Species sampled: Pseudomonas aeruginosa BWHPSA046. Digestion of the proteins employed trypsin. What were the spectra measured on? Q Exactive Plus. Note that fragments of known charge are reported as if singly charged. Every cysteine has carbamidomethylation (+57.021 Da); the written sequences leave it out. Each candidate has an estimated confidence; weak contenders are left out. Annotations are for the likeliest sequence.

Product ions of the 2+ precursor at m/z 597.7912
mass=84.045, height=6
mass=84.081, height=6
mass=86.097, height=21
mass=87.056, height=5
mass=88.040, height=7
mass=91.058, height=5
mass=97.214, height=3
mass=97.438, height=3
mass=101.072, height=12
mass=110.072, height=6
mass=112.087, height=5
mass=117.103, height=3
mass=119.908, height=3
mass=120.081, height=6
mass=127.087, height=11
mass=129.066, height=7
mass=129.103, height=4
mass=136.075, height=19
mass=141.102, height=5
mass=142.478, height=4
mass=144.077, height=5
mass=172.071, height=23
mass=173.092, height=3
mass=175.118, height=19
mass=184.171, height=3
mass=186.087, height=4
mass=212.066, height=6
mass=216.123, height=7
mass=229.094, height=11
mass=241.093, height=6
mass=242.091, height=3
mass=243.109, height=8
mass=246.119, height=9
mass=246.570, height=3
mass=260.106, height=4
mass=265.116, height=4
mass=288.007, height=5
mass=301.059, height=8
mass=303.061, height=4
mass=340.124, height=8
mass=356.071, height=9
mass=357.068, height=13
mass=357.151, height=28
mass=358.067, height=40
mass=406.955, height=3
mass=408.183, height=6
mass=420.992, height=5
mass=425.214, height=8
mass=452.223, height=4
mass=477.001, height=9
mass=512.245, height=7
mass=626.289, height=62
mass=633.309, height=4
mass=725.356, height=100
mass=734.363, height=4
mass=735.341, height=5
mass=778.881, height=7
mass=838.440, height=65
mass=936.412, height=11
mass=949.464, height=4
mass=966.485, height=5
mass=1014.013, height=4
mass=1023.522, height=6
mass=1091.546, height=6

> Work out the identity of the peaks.
84.045 [Imm-Q-NH3], 86.097 [Imm-L/I], 87.056 [a1], 101.072 [Imm-Q], 112.087 [Imm-R-NH3], 136.075 [Imm-Y], 144.077 [a2], 172.071 [b2], 175.118 [y1], 186.087 [int(GQ)], 212.066 [b3-NH3], 229.094 [b3], 243.109 [int(GGQ)], 340.124 [b4-NH3], 357.151 [b4], 408.183 [y3-NH3], 425.214 [y3], 452.223 [b5-H2O], 512.245 [y4], 626.289 [y5], 725.356 [y6], 838.440 [y7], 949.464 [y8-NH3], 1023.522 [y9]

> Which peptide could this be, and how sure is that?
#1 NGGQIVNSYSR	0.90

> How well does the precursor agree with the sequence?
Theoretical m/z = 597.7967, thus error = -9.2 ppm.